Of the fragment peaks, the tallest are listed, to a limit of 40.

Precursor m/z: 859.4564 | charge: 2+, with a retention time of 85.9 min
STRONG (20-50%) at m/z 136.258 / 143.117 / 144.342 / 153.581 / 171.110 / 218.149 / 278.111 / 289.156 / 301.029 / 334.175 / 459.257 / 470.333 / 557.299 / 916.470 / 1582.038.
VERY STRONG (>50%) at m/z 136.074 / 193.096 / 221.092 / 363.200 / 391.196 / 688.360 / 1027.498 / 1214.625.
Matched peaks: 218.15 -> y2 +AK; 688.36 -> y6; 916.47 -> y8 +DL; 1214.63 -> y11 +GIQ; 221.09 -> b2 +GY; 334.18 -> b3 +L; 391.20 -> b4 +G; 1027.50 -> y9-NH3; 193.10 -> a2; 363.20 -> a4; 143.12 -> internal LG-CO; 171.11 -> internal LG; 136.07 -> imm. Y
Potential peptides: {"GYLGIGIQDLNQDLAK": "90%"}
Molecular formula: C76H124N20O25
Monoisotopic mass: 1716.9046 Da
Bonds covered: 7 of 15
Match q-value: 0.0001
Source protein: Putative periplasmic serine endoprotease DegP-like (NITMOv2_0222, A0A0K2G6R1)
Taxon: Nitrospira moscoviensis
Neutral mass: 1716.898 Da

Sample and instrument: Sample source (organism): Nitrospira moscoviensis. Sample details: run type: fraction series; strain: M-1; genome: NZ_CP011801.1; material: cells; medium: NOB mineral salts medium with nitrite; setting: membrane bioreactor, steady state; extract: soluble protein fraction, high pH reversed-phase fractionated; fraction: high pH fraction 4. enzyme=trypsin. MS used: Q Exactive.